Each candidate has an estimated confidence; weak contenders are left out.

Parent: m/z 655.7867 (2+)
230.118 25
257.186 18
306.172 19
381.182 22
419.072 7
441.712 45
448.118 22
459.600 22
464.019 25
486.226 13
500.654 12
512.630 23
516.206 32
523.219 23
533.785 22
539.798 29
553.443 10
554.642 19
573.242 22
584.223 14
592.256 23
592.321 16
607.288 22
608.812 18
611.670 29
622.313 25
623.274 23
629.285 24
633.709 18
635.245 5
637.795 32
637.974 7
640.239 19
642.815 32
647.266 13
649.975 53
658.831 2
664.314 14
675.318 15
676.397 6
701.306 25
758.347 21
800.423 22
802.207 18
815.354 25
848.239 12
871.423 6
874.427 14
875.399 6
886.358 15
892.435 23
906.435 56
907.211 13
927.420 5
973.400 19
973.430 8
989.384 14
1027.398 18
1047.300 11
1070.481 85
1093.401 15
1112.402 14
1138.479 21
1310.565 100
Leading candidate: [-17.0265]-QEPASGGGGTC[+71.0371]HR (prob. 90%)
Mods: cyclisation to pyroglutamate on the N-terminus and propionamide on C11 | Chemical formula: C51H79N19O20S | Bond coverage: 6 of 12 | Source protein: Ephrin type-B receptor 6 (EPHB6, O15197) | Position in protein: 414-426 | Organism: Homo sapiens | Observed mass: 1309.559 Da
Identified fragments:
* 486.226 = y3
* 701.306 = y6
* 758.347 = y7
* 815.354 = y8
* 973.430 = y10
* 1070.481 = y11
* 647.266 = parent-NH3++
* 1310.565 = parent

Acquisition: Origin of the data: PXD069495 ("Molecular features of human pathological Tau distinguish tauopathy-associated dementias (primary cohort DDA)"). Sample species: Homo sapiens. Conditions of this sample: material: cerebral cortex; clinical group: chronic traumatic encephalopathy; extract: sarkosyl-insoluble fraction. Digested with trypsin. Acquisition instrument: timsTOF Pro.